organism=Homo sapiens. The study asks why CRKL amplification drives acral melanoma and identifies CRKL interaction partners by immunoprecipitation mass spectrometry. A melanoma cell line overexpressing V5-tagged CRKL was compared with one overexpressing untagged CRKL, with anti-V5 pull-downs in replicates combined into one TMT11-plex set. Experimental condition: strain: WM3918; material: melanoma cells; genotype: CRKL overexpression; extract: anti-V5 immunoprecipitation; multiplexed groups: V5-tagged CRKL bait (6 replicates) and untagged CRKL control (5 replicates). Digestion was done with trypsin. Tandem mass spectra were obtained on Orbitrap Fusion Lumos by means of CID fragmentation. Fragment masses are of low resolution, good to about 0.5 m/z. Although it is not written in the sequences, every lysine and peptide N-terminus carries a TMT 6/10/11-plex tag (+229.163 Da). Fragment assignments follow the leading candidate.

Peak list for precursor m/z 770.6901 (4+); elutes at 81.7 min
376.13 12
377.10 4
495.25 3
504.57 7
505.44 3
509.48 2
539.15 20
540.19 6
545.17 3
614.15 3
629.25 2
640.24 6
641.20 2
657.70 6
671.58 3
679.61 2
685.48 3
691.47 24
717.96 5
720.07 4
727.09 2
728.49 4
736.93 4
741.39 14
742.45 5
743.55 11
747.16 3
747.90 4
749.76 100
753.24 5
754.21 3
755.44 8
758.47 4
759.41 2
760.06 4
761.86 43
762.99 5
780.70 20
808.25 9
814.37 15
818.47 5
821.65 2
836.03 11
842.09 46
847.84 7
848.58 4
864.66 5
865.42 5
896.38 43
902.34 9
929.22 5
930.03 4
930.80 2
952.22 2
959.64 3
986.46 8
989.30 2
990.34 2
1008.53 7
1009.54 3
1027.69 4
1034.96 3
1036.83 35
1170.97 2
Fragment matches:
- 376.13: y1
- 539.15: y2
- 640.24: y3
- 741.39: y4
- 1008.53: y7
- 755.44: y12^2
- 1036.83: b15^2
- 377.10: y1 isotope
- 540.19: y2 isotope
- 641.20: y3 isotope
- 742.45: y4 isotope
- 1009.54: y7 isotope
Proposed peptide: TVTEKPEVIDASELTPAVTTYK
Confidence: 0.99
Modified residues: only the fixed ones
Precursor error: +0.1 ppm
Matched intensity: 20%
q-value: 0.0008
Species: Streptococcus sp.
Precursor neutral mass: 3078.731 Da
Specificity: one end was not made by the enzyme
Order not fixed by the main ion series: T1-D10, A11-T15, P16-V18